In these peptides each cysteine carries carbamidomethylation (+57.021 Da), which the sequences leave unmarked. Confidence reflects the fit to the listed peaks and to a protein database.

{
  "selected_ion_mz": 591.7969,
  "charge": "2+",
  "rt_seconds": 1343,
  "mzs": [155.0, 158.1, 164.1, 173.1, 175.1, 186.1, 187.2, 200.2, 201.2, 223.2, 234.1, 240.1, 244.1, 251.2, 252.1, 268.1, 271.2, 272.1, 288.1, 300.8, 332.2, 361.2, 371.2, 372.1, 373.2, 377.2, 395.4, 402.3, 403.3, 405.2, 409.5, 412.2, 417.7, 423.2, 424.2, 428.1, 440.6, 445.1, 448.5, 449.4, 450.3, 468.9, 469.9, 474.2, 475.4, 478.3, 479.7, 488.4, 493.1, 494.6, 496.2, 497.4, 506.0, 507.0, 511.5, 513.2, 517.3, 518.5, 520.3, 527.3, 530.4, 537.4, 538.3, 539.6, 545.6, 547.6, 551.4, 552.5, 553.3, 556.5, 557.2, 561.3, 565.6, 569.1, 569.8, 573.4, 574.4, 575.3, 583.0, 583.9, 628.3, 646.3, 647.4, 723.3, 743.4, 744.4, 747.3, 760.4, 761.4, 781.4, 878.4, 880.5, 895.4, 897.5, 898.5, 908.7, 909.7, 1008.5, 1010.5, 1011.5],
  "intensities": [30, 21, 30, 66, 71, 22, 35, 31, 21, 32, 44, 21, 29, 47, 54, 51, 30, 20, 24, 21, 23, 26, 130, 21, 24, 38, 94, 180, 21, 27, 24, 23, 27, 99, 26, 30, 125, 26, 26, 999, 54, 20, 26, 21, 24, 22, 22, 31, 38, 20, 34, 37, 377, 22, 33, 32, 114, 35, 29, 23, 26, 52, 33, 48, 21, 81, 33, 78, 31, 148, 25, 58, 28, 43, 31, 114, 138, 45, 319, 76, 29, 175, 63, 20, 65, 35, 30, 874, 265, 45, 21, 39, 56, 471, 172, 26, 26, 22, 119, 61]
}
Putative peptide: ATLHNEDNIR (confident, 99%)
Bonds covered: 9 of 9
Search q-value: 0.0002
Peak labels: {"175.1": "y1", "288.1": "y2", "402.3": "y3", "517.3": "y4", "646.3": "y5", "760.4": "y6", "897.5": "y7", "449.4": "y7++", "1010.5": "y8", "506.0": "y8++", "556.5": "y9++", "173.1": "b2", "423.2": "b4", "537.4": "b5", "781.4": "b7", "895.4": "b8", "1008.5": "b9", "158.1": "y1-NH3", "271.2": "y2-NH3", "628.3": "y5-H2O", "743.4": "y6-NH3", "547.6": "y9-H2O++", "268.1": "b3-H2O", "405.2": "b4-H2O", "520.3": "b5-NH3", "878.4": "b8-NH3", "395.4": "a4", "583.0": "prec-H2O++", "403.3": "y3 M+1", "424.2": "b4 M+1", "518.5": "y4 M+1", "647.4": "y5 M+1", "744.4": "y6-NH3 M+1", "761.4": "y6 M+1", "898.5": "y7 M+1", "1011.5": "y8 M+1"}

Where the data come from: The sample: organism: enrichment culture (Acetobacterium wieringae and Comamonas sp.); material: cells; medium: H2/bicarbonate minimal medium; treatment: isoprene; time: 10 days. Protein cleavage by trypsin. MS/MS on Orbitrap Fusion Lumos, fragmentation by HCD. Fragment masses are of low resolution, good to about 0.5 m/z.